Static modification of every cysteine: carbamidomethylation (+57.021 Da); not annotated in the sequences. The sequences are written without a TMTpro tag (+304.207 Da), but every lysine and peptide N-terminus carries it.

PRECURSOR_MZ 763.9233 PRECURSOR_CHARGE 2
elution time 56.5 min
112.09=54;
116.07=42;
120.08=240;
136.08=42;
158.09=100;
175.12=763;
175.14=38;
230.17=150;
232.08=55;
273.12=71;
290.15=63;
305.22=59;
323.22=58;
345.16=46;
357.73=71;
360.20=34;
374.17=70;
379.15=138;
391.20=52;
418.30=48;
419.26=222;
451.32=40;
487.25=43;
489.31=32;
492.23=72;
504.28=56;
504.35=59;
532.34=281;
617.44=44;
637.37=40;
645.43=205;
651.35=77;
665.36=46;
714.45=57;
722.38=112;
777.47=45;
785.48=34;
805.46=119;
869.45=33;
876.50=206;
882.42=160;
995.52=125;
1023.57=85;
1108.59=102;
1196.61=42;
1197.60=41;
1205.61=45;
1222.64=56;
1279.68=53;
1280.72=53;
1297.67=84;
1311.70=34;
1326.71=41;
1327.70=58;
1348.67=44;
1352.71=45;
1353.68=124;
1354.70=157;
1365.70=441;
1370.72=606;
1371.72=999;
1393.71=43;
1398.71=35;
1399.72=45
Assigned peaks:
175.12,y1
290.15,y2
391.20,y3
504.28,y4
651.35,y5
722.38,y6
882.42,y7
995.52,y8
1108.59,y9
419.26,b1
532.34,b2
645.43,b3
805.46,b4
876.50,b5
1023.57,b6
1352.71,b9
158.09,y1-NH3
273.12,y2-NH3
374.17,y3-NH3
487.25,y4-NH3
504.35,a2
617.44,a3
777.47,a4
232.08,int(CA)
345.16,int(ICA)
379.15,int(CAF)
492.23,int(ICAF)
112.09,imm R-NH3
120.08,imm F
305.22,intact tag
Leading candidate: NLICAFLTDR
Assignment confidence: confident
Close rivals: -
Mods: only the fixed ones; Mass error: +4.8 ppm; Intensity explained: 50%; Bond coverage: 9 of 9; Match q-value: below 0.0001; Order taken from the database: none

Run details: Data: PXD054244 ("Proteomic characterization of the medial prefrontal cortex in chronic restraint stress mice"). Organism(s): Mus musculus. Recorded for this sample: material: medial prefrontal cortex. Protease for the digest: trypsin. Instrument: Orbitrap Fusion Lumos.